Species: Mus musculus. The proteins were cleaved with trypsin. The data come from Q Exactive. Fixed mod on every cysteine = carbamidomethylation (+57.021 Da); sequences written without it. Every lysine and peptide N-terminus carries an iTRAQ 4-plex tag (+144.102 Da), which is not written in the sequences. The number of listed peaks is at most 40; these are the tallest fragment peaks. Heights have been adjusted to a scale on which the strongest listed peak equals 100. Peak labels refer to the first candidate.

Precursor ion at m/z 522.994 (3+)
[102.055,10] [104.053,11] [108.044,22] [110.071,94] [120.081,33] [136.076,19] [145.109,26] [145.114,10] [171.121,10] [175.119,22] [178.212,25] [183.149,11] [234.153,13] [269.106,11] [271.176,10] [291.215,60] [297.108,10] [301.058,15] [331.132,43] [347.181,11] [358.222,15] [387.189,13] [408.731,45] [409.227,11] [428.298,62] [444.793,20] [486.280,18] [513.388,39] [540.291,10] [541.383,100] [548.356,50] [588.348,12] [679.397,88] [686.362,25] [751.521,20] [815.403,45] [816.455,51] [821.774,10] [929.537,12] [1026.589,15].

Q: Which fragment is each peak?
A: 175.119 y1, 548.356 y4, 679.397 y5, 816.455 y6, 408.731 y6^2, 929.537 y7, 1026.589 y8, 428.298 b3, 541.383 b4, 751.521 b6, 444.793 b7^2, 271.176 y2-NH3, 513.388 a4, 269.106 HM internal, 104.053 immonium M, 110.071 immonium H, 120.081 immonium F, 145.109 intact tag

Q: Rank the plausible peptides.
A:
1) LIGLPIHMLFLR - confident, 99%